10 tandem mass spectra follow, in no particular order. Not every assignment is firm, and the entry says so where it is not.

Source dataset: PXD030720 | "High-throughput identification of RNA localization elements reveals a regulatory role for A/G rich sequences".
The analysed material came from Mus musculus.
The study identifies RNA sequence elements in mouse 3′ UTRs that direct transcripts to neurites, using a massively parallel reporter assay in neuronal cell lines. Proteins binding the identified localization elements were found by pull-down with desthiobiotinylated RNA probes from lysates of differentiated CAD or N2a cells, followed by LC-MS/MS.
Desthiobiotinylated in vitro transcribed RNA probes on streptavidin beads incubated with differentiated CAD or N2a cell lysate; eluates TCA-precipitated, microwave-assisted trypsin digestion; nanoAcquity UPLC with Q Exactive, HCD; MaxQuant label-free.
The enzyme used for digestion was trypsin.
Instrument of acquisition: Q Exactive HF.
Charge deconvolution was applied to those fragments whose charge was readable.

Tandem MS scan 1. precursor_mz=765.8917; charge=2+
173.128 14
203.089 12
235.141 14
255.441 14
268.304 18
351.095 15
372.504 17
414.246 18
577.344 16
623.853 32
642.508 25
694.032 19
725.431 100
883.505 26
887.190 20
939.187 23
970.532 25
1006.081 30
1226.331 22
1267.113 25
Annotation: {"414.246": "y4", "725.431": "y7", "883.505": "y9", "970.532": "y10"}
Best match: GLDSSTSGTPLTPAAR
How sure: 0.90

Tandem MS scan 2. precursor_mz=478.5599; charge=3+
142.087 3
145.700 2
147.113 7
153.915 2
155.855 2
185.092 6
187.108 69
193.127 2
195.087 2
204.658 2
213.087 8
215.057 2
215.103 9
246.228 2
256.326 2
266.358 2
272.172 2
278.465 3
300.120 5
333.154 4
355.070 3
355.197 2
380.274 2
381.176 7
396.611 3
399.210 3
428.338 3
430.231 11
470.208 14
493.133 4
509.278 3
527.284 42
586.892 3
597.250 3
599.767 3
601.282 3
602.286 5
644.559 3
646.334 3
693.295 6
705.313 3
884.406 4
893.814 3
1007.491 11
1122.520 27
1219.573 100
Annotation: {"147.113": "y1", "185.092": "PD-CO internal", "187.108": "y3(2+)", "213.087": "PD internal", "215.103": "b2", "300.120": "PDS internal", "355.197": "y3-H2O", "381.176": "PGPE internal", "430.231": "y4", "509.278": "y5-H2O", "527.284": "y5", "601.282": "y11-H2O(2+)", "646.334": "y6-H2O", "693.295": "PDSQQH internal", "1007.491": "y9", "1122.520": "y10", "1219.573": "y11"}
Best match: DVPDSQQHPGPEK
How sure: 0.99

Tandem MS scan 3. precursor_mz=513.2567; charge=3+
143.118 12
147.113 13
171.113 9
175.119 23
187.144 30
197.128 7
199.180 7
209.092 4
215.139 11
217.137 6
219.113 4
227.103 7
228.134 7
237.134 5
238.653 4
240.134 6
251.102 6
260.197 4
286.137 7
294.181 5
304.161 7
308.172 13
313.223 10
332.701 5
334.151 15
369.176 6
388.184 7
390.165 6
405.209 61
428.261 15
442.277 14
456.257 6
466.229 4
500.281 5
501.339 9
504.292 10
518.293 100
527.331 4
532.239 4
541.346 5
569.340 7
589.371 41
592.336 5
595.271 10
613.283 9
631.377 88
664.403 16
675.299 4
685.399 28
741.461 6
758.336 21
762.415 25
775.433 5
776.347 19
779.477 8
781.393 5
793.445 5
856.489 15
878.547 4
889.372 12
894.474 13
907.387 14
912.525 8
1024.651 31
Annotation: {"175.119": "y1", "187.144": "LT-CO internal", "197.128": "LT-H2O internal", "209.092": "EP-H2O internal", "215.139": "LT internal", "227.103": "EP internal", "240.134": "b2-H2O", "304.161": "y2", "369.176": "b3-H2O", "388.184": "y3-NH3", "390.165": "PEY internal", "405.209": "y3", "466.229": "b4-H2O", "500.281": "y4-H2O", "518.293": "y4", "595.271": "b5-H2O", "613.283": "b5", "631.377": "y5", "758.336": "b6-H2O", "762.415": "y6", "776.347": "b6", "889.372": "b7-H2O", "907.387": "b7"}
Best match: EKEPEYMLLTER
How sure: 0.99

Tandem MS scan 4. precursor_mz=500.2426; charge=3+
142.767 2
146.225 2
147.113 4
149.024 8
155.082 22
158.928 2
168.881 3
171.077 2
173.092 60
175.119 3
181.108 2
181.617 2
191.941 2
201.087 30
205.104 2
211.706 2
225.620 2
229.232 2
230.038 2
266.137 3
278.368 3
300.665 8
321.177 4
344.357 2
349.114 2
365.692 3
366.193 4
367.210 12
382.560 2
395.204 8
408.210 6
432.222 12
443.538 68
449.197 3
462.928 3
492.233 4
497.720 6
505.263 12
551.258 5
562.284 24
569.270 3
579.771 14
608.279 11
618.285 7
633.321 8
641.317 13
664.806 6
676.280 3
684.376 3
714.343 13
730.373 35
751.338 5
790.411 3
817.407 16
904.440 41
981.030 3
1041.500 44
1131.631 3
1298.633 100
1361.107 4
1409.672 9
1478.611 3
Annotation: {"147.113": "y1", "155.082": "GP internal", "173.092": "a2", "201.087": "b2", "321.177": "y3", "365.692": "y8(2+)", "395.204": "GSLH internal", "408.210": "y4", "505.263": "y5", "562.284": "y6", "633.321": "y7", "714.343": "y15(2+)", "730.373": "y8", "751.338": "b8-H2O", "817.407": "y9", "904.440": "y10", "1041.500": "y11", "1298.633": "y14", "1409.672": "y15-H2O"}
Best match: AEGSLHSSPAGPSSSK
How sure: 0.99

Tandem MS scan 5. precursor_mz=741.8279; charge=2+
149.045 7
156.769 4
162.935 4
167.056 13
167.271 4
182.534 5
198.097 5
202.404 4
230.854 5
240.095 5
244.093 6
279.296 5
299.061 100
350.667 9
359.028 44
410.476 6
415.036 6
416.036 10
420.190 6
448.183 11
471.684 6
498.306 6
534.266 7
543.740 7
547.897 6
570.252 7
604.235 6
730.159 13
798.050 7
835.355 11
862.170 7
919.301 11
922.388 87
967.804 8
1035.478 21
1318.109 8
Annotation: {"420.190": "a4", "448.183": "b4", "534.266": "y4", "835.355": "y7", "922.388": "y8", "1035.478": "y9"}
Best match: FGNELSADDYSHK
How sure: 0.90

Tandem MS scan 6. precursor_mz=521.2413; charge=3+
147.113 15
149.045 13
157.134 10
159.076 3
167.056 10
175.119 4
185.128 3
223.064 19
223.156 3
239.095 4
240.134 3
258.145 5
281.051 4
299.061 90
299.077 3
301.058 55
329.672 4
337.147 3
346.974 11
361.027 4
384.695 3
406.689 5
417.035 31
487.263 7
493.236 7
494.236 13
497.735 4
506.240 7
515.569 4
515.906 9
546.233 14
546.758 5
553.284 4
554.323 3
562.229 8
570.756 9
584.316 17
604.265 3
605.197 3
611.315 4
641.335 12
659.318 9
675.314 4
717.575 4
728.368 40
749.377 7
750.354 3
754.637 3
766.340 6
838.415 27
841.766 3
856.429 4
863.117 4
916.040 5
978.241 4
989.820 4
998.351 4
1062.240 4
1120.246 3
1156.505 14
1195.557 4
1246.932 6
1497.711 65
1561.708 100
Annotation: {"147.113": "y1", "258.145": "y2-NH3", "506.240": "b8(2+)", "515.569": "precursor-NH3(3+)", "546.233": "b4", "570.756": "b9(2+)", "659.318": "b5", "766.340": "y6", "1561.708": "precursor"}
Best match: RMEELHSQEM[+15.9949]QK
How sure: 0.85
Also possible: something unlisted 0.15

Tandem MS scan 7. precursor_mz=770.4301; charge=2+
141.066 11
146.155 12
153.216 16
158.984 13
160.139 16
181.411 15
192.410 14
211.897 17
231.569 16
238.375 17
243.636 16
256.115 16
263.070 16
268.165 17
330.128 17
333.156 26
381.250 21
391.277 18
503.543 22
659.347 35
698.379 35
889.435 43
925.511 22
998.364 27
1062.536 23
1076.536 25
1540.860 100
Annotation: {"268.165": "b3", "381.250": "b4", "698.379": "y6", "925.511": "y8"}
Best match: GPLLYAARPPEDLK
How sure: 0.90

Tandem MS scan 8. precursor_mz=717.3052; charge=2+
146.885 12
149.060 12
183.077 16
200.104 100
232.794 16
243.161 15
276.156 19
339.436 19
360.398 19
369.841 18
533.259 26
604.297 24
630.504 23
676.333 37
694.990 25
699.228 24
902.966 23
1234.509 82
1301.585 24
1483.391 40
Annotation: {"276.156": "y2"}
Best match: ADM[+15.9949]PNGAPQEMEK
How sure: 0.30
Also possible: ADMPNGAPQEM[+15.9949]EK 0.30; something unlisted 0.40

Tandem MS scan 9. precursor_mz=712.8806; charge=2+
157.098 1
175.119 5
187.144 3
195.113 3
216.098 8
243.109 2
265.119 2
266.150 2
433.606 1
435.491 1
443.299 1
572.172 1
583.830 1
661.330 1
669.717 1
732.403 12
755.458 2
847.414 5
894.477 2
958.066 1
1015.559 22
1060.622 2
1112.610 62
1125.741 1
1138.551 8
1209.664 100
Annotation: {"175.119": "y1", "195.113": "PP internal", "216.098": "b2", "732.403": "y6", "1015.559": "y9", "1112.610": "y10", "1209.664": "y11"}
Best match: SQPPPSVPSPYIR
How sure: 0.90

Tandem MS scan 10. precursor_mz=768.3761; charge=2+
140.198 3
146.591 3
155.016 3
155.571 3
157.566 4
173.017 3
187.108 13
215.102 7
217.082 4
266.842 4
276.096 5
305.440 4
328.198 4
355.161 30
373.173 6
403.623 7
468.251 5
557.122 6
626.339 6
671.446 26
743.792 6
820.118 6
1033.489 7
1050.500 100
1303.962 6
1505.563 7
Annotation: {"187.108": "a2", "215.102": "b2", "217.082": "SE internal", "355.161": "b4-H2O", "373.173": "b4", "468.251": "b5-H2O", "1033.489": "y10-NH3", "1050.500": "y10"}
Best match: DVASIPSESSTESVK
How sure: 0.60
Also possible: something unlisted 0.40